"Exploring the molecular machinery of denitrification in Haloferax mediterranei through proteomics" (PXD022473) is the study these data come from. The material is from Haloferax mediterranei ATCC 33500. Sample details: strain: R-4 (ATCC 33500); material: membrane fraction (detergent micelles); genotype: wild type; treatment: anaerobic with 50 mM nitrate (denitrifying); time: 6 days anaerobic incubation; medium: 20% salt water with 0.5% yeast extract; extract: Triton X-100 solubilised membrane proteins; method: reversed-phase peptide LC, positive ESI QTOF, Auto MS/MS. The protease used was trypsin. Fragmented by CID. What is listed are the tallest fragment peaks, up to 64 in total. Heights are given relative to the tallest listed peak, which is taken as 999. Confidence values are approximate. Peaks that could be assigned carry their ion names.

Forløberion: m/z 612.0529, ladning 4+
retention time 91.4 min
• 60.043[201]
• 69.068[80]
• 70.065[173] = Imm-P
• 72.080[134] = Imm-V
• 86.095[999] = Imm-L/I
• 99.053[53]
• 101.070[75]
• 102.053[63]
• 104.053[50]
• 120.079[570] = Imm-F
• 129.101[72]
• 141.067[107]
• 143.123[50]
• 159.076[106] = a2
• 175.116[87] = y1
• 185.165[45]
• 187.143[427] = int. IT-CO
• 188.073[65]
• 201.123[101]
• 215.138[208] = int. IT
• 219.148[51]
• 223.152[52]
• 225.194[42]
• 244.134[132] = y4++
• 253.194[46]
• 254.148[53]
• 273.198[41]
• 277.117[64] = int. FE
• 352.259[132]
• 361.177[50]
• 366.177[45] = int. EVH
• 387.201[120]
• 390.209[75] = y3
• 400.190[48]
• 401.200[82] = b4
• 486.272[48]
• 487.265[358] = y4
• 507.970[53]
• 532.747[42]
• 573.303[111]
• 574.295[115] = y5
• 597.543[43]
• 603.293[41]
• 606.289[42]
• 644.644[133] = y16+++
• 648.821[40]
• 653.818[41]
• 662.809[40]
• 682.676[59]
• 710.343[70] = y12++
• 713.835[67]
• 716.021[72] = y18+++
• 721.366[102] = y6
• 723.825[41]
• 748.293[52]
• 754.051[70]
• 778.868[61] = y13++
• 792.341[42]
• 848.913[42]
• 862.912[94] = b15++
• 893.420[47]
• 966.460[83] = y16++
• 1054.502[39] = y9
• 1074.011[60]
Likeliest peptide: ADITLFEVHLHDGFEFSPTNR
ID confidence: firm, 99%
Competing matches: none close
Modified residues: none; Monoisotopic mass: 2444.1761 Da; Error: +2.6 ppm; Taxon: Haloferax mediterranei; Observed mass: 2444.182 Da